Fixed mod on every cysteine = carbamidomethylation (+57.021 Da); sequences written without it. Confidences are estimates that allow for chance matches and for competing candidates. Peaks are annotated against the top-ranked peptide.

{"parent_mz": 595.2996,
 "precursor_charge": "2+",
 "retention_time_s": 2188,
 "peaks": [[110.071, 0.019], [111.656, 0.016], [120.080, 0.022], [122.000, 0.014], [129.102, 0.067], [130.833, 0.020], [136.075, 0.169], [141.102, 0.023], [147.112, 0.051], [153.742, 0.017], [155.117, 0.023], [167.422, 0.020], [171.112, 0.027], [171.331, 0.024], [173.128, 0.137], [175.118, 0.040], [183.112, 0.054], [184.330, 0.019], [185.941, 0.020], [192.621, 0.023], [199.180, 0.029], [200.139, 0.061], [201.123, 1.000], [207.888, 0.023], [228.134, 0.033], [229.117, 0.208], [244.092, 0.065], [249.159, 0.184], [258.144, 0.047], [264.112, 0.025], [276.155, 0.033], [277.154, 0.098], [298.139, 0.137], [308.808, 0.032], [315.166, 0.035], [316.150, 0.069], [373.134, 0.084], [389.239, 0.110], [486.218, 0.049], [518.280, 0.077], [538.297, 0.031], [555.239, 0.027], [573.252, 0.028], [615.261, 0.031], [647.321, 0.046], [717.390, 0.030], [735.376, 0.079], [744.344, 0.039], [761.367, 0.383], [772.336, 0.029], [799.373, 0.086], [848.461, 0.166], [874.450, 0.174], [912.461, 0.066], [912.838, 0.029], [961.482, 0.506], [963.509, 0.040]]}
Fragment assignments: y1 = 147.11, y2 = 276.16, y3 = 389.24, y4 = 518.28, y5 = 647.32, y6 = 761.37, y7 = 874.45, y8 = 961.48, b2 = 229.12, b3 = 316.15, y1-H2O = 129.10, y2-H2O = 258.14, y6-NH3 = 744.34, b3-H2O = 298.14, a2 = 201.12, internal IN-CO = 200.14, internal IN = 228.13, internal NE = 244.09, internal SIN = 315.17, internal NEE = 373.13, internal INEE = 486.22
Ranking:
1) DLSINEELEK (confidence 99%)
Formula: C50H84N12O21 | Calculated monoisotopic mass: 1188.5874 Da | Bond coverage: 8 of 9 | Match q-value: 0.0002 | Source protein: UvrABC system protein B (uvrB, A5FHX1) | Position in protein: 110-119 | Neutral mass: 1188.585 Da | Stretches of unproven order: D1-L2

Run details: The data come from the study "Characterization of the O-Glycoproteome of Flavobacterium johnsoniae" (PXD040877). Sample from Flavobacterium johnsoniae UW101. Experimental condition: strain: UW101; extract: SDS-PAGE gel bands, trypsin digest. The digesting enzyme was trypsin. Spectra from Orbitrap Fusion Lumos.